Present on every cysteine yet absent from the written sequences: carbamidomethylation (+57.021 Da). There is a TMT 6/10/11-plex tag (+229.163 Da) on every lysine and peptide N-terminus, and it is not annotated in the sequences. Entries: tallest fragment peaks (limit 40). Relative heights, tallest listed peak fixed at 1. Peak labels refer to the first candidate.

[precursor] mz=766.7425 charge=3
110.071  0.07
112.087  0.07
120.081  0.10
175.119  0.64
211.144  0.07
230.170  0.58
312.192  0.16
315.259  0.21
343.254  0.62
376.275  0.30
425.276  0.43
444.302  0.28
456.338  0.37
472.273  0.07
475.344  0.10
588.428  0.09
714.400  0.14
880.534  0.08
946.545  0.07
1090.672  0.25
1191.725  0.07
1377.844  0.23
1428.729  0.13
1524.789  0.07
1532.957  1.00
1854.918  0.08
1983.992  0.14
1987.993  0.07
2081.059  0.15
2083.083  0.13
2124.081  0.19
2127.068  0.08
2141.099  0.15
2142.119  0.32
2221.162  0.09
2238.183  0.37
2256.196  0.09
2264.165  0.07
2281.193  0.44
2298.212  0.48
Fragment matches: 175.12 -> y1 +R; 444.30 -> y3 +LR; 472.27 -> b2 +QN; 714.40 -> b4 +LE; 1854.92 -> b13; 2124.08 -> b15 +LR; 2298.21 -> precursor; 112.09 -> immonium R-NH3; 120.08 -> immonium F; 230.17 -> tag ion
Possible sequences:
- QNLEPLFEQYINNLRR and a sodium ion in place of a proton (+21.982 Da), position not fixed by the fragments	30%
- something else	70%
Observed mass: 2297.206 Da

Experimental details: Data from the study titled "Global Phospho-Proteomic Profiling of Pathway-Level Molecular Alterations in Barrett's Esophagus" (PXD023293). Source organism: Homo sapiens. Recorded for this sample: material: esophageal biopsy; multiplexed: Barrett's esophagus, paired adjacent normal and non-Barrett's control biopsies. The peptides result from digestion with trypsin. The spectra were recorded on Q Exactive HF-X. Peaks come from MaxQuant's processed lists, in which most multiply charged fragments are given as 1+.